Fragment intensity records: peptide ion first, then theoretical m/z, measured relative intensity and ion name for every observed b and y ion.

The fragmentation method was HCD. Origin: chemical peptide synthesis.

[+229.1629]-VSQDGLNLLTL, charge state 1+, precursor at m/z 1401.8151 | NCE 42
(329.239, 81) <b1>
(416.271, 42) <b2>
(544.329, 23) <b3>
(659.356, 100) <b4>
(716.378, 58) <b5>
(829.462, 21) <b6>
(943.505, 44) <b7>
(1056.589, 5) <b8>

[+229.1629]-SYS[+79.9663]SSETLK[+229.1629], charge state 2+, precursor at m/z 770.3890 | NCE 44
(317.202, 98) <b1>
(376.276, 100) <y1>
(480.266, 27) <b2>
(489.360, 32) <y2>
(590.407, 33) <y3>
(719.450, 9) <y4>
(806.482, 6) <y5>
(893.514, 7) <y6>

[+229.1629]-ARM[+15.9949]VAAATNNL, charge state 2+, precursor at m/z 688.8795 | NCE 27
(246.145, 20) <y2>
(360.188, 12) <y3>
(423.247, 8) <b6(2+)>
(457.308, 3) <b2>
(458.765, 10) <b7(2+)>
(461.235, 11) <y4>
(509.289, 14) <b8(2+)>
(532.273, 7) <y5>
(566.311, 42) <b9(2+)>
(623.332, 100) <b10(2+)>
(703.412, 7) <b4>
(774.449, 9) <b5>
(845.486, 7) <b6>
(916.524, 15) <b7>
(1017.571, 11) <b8>
(1131.614, 11) <b9>

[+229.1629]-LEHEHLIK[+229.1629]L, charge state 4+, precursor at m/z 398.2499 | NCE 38
(132.102, 8) <y1>
(292.491, 3) <b5(3+)>
(305.182, 15) <b3(2+)>
(343.254, 16) <b1>
(358.268, 1) <y4(2+)>
(369.703, 23) <b4(2+)>
(438.232, 100) <b5(2+)>
(472.297, 40) <b2>
(489.360, 76) <y2>
(494.774, 7) <b6(2+)>
(602.444, 8) <y3>
(609.356, 34) <b3>
(715.528, 1) <y4>
(738.398, 66) <b4>
(875.457, 2) <b5>

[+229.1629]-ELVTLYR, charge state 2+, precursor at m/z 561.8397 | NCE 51
(175.119, 71) <y1>
(338.182, 10) <y2>
(359.213, 100) <b1>
(451.266, 5) <y3>
(472.297, 97) <b2>
(552.314, 5) <y4>
(571.365, 49) <b3>
(651.382, 4) <y5>
(672.413, 13) <b4>
(764.466, 2) <y6>

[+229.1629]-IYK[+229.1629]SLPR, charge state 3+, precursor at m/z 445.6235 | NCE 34
(175.119, 32) <y1>
(272.172, 11) <y2>
(343.254, 14) <b1>
(385.256, 3) <y3>
(415.276, 7) <y5(2+)>
(432.291, 23) <b3(2+)>
(472.288, 7) <y4>
(475.807, 68) <b4(2+)>
(496.808, 40) <y6(2+)>
(506.318, 3) <b2>
(532.349, 100) <b5(2+)>
(950.608, 1) <b4>
(992.609, 1) <y6>

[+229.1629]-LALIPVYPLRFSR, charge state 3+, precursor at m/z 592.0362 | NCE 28
(175.119, 29) <y1>
(343.254, 26) <b1>
(388.232, 27) <y6(2+)>
(409.219, 5) <y3>
(414.291, 13) <b2>
(469.764, 13) <y7(2+)>
(527.375, 31) <b3>
(567.825, 58) <y9(2+)>
(624.367, 11) <y10(2+)>
(640.460, 100) <b4>
(680.909, 14) <y11(2+)>
(683.445, 9) <b10(2+)>
(716.427, 41) <y12(2+)>
(775.457, 15) <y6>
(800.495, 32) <b12(2+)>
(836.581, 22) <b6>
(938.521, 8) <y7>
(999.644, 8) <b7>

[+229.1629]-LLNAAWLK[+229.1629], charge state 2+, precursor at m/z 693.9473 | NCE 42
(343.254, 100) <b1>
(376.276, 96) <y1>
(456.338, 37) <b2>
(489.360, 54) <y2>
(570.381, 58) <b3>
(641.418, 49) <b4>
(675.439, 39) <y3>
(712.456, 58) <b5>
(746.476, 23) <y4>
(817.513, 13) <y5>
(898.535, 18) <b6>
(931.556, 12) <y6>
(1011.619, 6) <b7>
(1044.640, 9) <y7>

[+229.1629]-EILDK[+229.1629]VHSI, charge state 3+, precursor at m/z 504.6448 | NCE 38
(110.071, 76) <imm. H>
(132.102, 4) <y1>
(219.134, 9) <y2>
(356.193, 7) <y3>
(359.213, 7) <b1>
(472.297, 13) <b2>
(529.337, 99) <b5(2+)>
(578.871, 100) <b6(2+)>
(585.381, 5) <b3>
(647.400, 7) <b7(2+)>
(700.408, 19) <b4>

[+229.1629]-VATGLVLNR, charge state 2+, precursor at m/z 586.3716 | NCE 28
(175.119, 76) <y1>
(289.162, 5) <y2>
(329.239, 81) <b1>
(400.276, 33) <b2>
(402.246, 11) <y3>
(501.314, 21) <y4>
(558.345, 16) <b4>
(671.420, 73) <y6>
(770.497, 80) <b6>
(772.468, 34) <y7>
(843.505, 100) <y8>
(883.581, 29) <b7>
(997.624, 32) <b8>

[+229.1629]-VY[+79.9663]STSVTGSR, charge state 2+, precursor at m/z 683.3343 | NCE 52
(175.119, 100) <y1>
(262.151, 16) <y2>
(319.172, 23) <y3>
(329.239, 70) <b1>
(420.220, 21) <y4>
(519.289, 8) <y5>
(572.268, 31) <b2>
(606.321, 9) <y6>
(659.300, 14) <b3>
(707.368, 4) <y7>
(760.348, 7) <b4>
(794.400, 5) <y8>
(847.380, 3) <b5>

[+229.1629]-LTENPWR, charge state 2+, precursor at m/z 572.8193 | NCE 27
(175.119, 100) <y1>
(343.254, 37) <b1>
(444.302, 7) <b2>
(458.251, 15) <y3>
(687.387, 81) <b4>
(701.337, 7) <y5>
(784.440, 7) <b5>
(802.384, 30) <y6>
(970.520, 33) <b6>

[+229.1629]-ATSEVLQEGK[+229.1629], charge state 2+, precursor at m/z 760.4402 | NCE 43
(301.207, 67) <b1>
(376.276, 25) <y1>
(402.255, 34) <b2>
(433.297, 62) <y2>
(489.287, 27) <b3>
(562.340, 26) <y3>
(618.330, 100) <b4>
(690.398, 24) <y4>
(717.398, 49) <b5>
(803.482, 20) <y5>
(830.482, 19) <b6>
(902.551, 6) <y6>
(958.541, 9) <b7>
(1031.593, 1) <y7>
(1087.583, 4) <b8>
(1118.625, 2) <y8>
(1219.673, 3) <y9>

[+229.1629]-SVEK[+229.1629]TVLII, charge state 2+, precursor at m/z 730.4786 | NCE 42
(132.102, 1) <y1>
(245.186, 4) <y2>
(317.202, 23) <b1>
(416.271, 14) <b2>
(451.789, 20) <b4(2+)>
(502.313, 86) <b5(2+)>
(545.313, 23) <b3>
(551.847, 100) <b6(2+)>
(558.386, 2) <y5>
(572.381, 1) <y8(2+)>
(608.389, 59) <b7(2+)>
(664.931, 8) <b8(2+)>
(902.571, 5) <b4>
(915.644, 1) <y6>
(1003.619, 3) <b5>
(1102.687, 3) <b6>
(1143.755, 2) <y8>
(1215.771, 1) <b7>